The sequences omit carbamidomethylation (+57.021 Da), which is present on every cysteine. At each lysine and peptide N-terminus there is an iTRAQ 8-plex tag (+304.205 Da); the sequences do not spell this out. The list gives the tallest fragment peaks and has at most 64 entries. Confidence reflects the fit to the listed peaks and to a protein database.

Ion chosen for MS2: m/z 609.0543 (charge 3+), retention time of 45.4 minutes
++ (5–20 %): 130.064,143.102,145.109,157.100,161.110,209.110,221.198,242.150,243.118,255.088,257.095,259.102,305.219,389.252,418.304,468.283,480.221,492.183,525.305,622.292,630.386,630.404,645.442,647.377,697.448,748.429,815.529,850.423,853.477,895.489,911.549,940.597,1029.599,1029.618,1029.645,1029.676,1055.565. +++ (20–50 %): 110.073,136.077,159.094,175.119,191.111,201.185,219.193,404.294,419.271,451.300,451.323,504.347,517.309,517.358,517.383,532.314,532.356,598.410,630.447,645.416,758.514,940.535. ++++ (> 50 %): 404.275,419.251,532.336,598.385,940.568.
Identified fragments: 451.323 (y_1 +K); 598.385 (y_2 +F); 697.448 (y_3 +V); 911.549 (y_5 +DV); 404.275 (b_1 +V); 517.358 (b_2 +I); 630.447 (b_3 +L); 758.514 (b_4 +Q); 815.529 (b_5 +G); 1029.618 (b_7 +VD)
Candidate: VILQGVDVVFK
Est. probability: 99%
Formula: C72[13C]14H145N19[15N]2O21
Monoisotopic mass: 1824.1334 Da
Error: +4.2 ppm
Protein: Protein argonaute (Ahy_B04g070511, A0A444ZHF6)
Species: Arachis hypogaea

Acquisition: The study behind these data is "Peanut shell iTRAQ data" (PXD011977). Origin (species): Arachis hypogaea. Protein digestion was performed with trypsin. The mass spectrometer was TripleTOF 5600.